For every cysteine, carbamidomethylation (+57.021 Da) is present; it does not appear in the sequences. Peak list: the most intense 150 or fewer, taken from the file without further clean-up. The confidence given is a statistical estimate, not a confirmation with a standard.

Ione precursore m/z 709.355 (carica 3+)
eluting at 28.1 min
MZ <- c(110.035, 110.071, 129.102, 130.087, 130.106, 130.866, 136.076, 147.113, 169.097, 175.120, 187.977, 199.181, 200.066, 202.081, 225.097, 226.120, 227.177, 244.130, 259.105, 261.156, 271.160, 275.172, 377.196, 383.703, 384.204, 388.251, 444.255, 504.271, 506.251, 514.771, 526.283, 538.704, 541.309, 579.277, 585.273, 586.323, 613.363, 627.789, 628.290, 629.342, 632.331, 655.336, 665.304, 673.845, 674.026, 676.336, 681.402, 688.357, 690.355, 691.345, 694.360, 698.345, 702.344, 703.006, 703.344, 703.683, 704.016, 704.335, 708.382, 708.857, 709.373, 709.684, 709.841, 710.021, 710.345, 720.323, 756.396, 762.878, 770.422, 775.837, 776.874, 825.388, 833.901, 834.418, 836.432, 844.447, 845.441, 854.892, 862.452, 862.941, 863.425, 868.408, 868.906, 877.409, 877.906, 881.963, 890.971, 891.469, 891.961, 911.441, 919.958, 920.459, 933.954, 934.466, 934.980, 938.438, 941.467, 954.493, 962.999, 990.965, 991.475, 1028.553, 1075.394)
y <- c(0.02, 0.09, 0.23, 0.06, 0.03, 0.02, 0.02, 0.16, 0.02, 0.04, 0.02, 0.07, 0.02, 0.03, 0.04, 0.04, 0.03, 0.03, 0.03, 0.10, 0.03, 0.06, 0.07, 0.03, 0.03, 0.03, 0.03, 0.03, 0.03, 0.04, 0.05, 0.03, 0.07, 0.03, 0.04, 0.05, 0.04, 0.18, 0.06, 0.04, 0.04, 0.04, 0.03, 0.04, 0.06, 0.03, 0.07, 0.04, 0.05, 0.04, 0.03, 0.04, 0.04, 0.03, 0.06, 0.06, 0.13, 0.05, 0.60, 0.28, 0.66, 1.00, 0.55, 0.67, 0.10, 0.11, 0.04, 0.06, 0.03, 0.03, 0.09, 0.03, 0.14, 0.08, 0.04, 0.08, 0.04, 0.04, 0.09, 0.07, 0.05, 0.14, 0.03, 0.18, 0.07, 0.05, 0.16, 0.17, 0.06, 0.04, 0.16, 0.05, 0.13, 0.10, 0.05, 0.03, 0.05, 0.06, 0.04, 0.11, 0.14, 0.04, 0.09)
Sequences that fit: {"SGGGSGGGAARPVSPSPSVLSEGR": "90%"}
Modified residues: none; Formula: C86H144N30O33; Backbone bonds with an ion: 8 of 23; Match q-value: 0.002; Protein: Calcium-dependent secretion activator 2 (Cadps2, Q8BYR5); Protein positions: 48-71; Taxon: Mus musculus; Precursor neutral mass: 2125.043 Da; Stretches of unproven order: S1-G3, G7-V13, P15-S16, P17-G23
Ions assigned: 175.120 (y1+); 844.447 (y8+); 1028.553 (y10+); 514.771 (y10++); 862.452 (y18++); 890.971 (y19++); 962.999 (y21++); 202.081 (b3+); 259.105 (b4+); 506.251 (b13++); 881.963 (y19-H2O++); 954.493 (y21-NH3++); 703.344 (prec-H2O+++); 703.683 (prec-H2O+++ isotope); 704.016 (prec-H2O+++ 2nd isotope); 891.469 (y19++ isotope)

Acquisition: The study's record names Homo sapiens and Mus musculus. Sample conditions: strain: C57BL/6; material: cerebellum; genotype: Sacs knockout; extract: whole tissue lysate (8 M urea); method: Orbitrap Exploris 480. Cleavage enzyme: trypsin. The fragments were produced by HCD.